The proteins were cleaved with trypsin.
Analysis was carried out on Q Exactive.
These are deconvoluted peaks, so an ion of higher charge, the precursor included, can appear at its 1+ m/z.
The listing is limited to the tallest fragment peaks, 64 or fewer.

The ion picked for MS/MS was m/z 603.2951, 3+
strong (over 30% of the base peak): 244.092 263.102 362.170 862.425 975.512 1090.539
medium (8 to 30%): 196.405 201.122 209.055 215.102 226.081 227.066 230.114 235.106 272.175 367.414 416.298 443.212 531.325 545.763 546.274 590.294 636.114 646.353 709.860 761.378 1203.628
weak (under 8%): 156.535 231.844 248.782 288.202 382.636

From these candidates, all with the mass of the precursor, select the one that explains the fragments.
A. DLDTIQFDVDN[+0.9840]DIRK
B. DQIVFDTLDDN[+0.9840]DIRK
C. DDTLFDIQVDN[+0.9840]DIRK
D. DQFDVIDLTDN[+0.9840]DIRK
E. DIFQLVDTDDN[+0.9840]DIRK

D. How many b and y ions does each candidate match? 4 for A, 7 for B, 4 for C, 9 for D and 4 for E.

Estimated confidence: almost certain
Matched peaks: int DV (215.102), b2-H2O (226.081), b2-NH3 (227.066), int FD-CO (235.106), b2 (244.092), int FD (263.102), int FDV (362.170), y3 (416.298), int DVID (443.212), y4 (531.325), y5 (646.353), y6 (761.378), y7 (862.425), y8 (975.512), y9 (1090.539), y10 (1203.628)